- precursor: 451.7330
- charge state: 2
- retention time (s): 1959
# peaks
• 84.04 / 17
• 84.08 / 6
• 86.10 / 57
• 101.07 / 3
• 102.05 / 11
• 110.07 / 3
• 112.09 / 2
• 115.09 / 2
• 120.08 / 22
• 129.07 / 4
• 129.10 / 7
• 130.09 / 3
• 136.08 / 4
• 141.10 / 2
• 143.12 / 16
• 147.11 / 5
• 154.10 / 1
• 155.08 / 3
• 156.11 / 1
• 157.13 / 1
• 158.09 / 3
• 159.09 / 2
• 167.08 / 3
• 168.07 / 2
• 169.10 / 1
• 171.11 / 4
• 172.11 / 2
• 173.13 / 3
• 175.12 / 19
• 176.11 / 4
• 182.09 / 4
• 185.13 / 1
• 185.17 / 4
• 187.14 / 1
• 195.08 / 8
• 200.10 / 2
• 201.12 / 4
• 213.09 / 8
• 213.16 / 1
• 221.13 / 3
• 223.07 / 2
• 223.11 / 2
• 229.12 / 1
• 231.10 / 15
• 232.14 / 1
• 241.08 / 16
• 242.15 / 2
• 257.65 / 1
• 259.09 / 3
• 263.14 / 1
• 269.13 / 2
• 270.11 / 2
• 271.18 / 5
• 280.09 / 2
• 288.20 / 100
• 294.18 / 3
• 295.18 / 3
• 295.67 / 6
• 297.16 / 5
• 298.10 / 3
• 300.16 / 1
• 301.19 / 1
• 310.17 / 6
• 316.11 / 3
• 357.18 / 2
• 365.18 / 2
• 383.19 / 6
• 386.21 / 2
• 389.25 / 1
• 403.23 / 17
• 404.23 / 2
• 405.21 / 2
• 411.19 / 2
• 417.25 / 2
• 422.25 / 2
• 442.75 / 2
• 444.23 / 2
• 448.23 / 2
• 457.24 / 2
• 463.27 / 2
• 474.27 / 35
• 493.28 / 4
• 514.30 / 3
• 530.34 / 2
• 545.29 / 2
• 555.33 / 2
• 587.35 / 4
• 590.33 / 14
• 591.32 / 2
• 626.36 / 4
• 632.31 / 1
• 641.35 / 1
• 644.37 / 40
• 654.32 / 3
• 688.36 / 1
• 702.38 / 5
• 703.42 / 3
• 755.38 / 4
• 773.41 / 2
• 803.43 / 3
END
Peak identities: 175.12 -> y1 +R; 288.20 -> y2 +I; 403.23 -> y3 +D; 474.27 -> y4 +A; 587.35 -> y5 +L; 294.18 -> y5++; 644.37 -> y6 +G; 773.41 -> y7 +E; 259.09 -> b2 +EE; 316.11 -> b3 +G; 158.09 -> y1-NH3; 271.18 -> y2-NH3; 386.21 -> y3-NH3; 457.24 -> y4-NH3; 626.36 -> y6-H2O; 241.08 -> b2-H2O; 298.10 -> b3-H2O; 411.19 -> b4-H2O; 102.05 -> a1; 231.10 -> a2; 143.12 -> int. GL-CO; 157.13 -> int. LA-CO; 171.11 -> int. GL; 185.13 -> int. LA; 201.12 -> int. DI-CO; 229.12 -> int. DI; 242.15 -> int. GLA; 300.16 -> int. EGL; 357.18 -> int. GLAD; 84.04 -> E-H2O immonium; 86.10 -> L/I immonium; 112.09 -> R-NH3 immonium
Possible peptides:
1. EEGLADIR, probability 0.99
PTMs: none; Elemental formula: C37H63N11O15; Calculated monoisotopic mass: 901.4505 Da; Matched intensity: 64%; Order not shown by the fragments: none

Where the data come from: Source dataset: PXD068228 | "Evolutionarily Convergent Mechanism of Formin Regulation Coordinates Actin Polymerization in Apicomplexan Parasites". This sample is of Toxoplasma gondii ME49 origin. Conditions of this sample: strain: ME49; extract: in-gel tryptic digest. Peptides were generated by digestion with trypsin. The experiment used Orbitrap Eclipse as its mass spectrometer.